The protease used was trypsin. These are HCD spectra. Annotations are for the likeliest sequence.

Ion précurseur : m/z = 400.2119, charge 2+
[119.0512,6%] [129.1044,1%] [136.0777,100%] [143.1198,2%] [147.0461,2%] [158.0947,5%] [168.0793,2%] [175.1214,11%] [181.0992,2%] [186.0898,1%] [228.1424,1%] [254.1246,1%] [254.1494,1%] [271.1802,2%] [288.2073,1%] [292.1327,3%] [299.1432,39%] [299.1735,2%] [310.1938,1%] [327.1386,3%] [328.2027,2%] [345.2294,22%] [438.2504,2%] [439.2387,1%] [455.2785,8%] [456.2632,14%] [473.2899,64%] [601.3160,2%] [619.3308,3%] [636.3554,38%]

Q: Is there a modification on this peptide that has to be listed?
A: No reportable modification.

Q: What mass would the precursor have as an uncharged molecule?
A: Subtract 1.00728 from the m/z and multiply the result by 2: 798.409 Da.

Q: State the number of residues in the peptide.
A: The peptide is 6 residues long.

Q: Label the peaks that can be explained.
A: 136.0777 -> immonium Y | 158.0947 -> y1-NH3 | 175.1214 -> y1 | 186.0898 -> int(QG) | 271.1802 -> y2-NH3 | 288.2073 -> y2 | 292.1327 -> int(YQ) | 299.1432 -> a2 | 299.1735 -> int(QGI) | 327.1386 -> b2 | 328.2027 -> y3-NH3 | 345.2294 -> y3 | 455.2785 -> y4-H2O | 456.2632 -> y4-NH3 | 473.2899 -> y4 | 619.3308 -> y5-NH3 | 636.3554 -> y5

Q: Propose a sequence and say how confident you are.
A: YYQGIR (confidence 99%)

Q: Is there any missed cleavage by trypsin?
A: There are none.

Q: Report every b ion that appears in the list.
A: b2.

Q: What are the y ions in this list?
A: y1, y2, y3, y4 and y5.